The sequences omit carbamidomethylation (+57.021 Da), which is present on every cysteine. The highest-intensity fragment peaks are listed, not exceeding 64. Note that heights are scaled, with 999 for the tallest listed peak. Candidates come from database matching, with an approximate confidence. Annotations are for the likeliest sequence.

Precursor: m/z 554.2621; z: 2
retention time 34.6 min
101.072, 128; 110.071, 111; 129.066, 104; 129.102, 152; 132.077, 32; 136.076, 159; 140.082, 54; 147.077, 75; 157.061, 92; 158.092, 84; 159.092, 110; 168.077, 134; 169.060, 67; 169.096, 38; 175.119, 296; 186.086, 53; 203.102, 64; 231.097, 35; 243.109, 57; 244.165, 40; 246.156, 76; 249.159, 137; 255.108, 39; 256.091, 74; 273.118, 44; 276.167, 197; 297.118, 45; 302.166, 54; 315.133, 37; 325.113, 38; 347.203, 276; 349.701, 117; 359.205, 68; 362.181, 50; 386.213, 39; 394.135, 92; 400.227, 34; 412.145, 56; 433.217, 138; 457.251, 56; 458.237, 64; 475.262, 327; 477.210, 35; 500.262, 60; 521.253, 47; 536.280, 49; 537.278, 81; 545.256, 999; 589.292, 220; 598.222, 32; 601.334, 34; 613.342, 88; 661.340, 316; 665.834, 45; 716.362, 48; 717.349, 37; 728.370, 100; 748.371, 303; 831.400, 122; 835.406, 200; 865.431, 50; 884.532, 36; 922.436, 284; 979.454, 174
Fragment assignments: {"y1": 175.119, "y2": 246.156, "y3": 347.203, "y4": 475.262, "y5": 661.340, "y6": 748.371, "y7": 835.406, "y8": 922.436, "y9": 979.454, "b2": 186.086, "b3": 273.118, "y4-H2O": 457.251, "y4-NH3": 458.237, "b2-H2O": 168.077, "b2-NH3": 169.060, "b3-H2O": 255.108, "b3-NH3": 256.091, "a1": 101.072, "a2": 158.092, "prec-H2O^2": 545.256, "immonium W": 159.092}
Candidate sequences:
#1 QGSSSWQTAR - 0.99
Modifications: none
Theoretical neutral mass: 1106.5105 Da
Explained intensity: 56%
Backbone bonds with an ion: 9 of 9
Neutral mass: 1106.510 Da

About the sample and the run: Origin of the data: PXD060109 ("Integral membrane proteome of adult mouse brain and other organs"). Species: Mus musculus. Sample conditions: genotype: wild type; material: forebrain; extract: integral membrane fraction (carbonate-extracted); time: adult. Digestion enzyme: trypsin.